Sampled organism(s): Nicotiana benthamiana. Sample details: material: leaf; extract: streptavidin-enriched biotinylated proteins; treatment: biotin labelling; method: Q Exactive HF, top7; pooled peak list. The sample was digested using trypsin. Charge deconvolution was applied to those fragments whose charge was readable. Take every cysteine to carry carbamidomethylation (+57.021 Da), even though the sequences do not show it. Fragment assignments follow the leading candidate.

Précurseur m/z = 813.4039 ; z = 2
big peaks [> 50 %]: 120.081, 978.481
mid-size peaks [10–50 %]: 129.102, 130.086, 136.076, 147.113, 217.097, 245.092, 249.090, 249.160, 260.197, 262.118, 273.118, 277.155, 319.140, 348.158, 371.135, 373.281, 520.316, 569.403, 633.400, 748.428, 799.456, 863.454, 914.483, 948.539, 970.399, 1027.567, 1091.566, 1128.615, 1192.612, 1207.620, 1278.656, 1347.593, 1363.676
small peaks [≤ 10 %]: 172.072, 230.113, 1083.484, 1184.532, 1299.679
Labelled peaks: 147.11 (y_1 +K); 260.20 (y_2 +L); 948.54 (y_8); 1207.62 (y_11 +SGD); 1278.66 (y_12 +A); 249.09 (b_2 +M(+15.99)T); 348.16 (b_3 +V); 129.10 (y_1-H2O); 130.09 (y_1-NH3); 120.08 (imm F)
Proposed peptides: {"M(+15.99)TVASGDPTLTFELK": "highly likely"}
Elemental formula: C71H116N16O25S
Monoisotopic mass: 1624.8018 Da
Error: -5.3 ppm
Backbone bonds with an ion: 6 of 14
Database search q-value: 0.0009
Residues whose order the peaks leave open: M1-T2, S5-D7, P8-E13